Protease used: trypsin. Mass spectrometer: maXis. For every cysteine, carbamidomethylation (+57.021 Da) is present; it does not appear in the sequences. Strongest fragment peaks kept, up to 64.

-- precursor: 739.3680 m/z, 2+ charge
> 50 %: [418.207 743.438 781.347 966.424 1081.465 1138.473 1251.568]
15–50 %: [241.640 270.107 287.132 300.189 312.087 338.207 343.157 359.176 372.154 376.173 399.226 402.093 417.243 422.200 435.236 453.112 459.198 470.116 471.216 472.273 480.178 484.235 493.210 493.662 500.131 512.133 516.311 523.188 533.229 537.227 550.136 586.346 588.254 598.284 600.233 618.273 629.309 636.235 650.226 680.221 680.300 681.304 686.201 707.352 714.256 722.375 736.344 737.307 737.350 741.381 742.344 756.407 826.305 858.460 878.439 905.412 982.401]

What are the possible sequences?
* LILGDGQTFDENR	99%

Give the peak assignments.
{"418.207": "y3", "533.229": "y4", "680.300": "y5", "781.347": "y6", "966.424": "y8", "1081.465": "y9", "1138.473": "y10", "1251.568": "y11", "399.226": "int ILGD"}

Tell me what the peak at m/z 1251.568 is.
The signal at m/z 1251.568 is annotated y11: the last 11 residues (LGDGQTFDENR), charge 1+.

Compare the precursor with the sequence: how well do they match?
Error in ppm: +0.4 (calculated m/z 739.3677).

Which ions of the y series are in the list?
y3, y4, y5, y6, y8, y9, y10 and y11.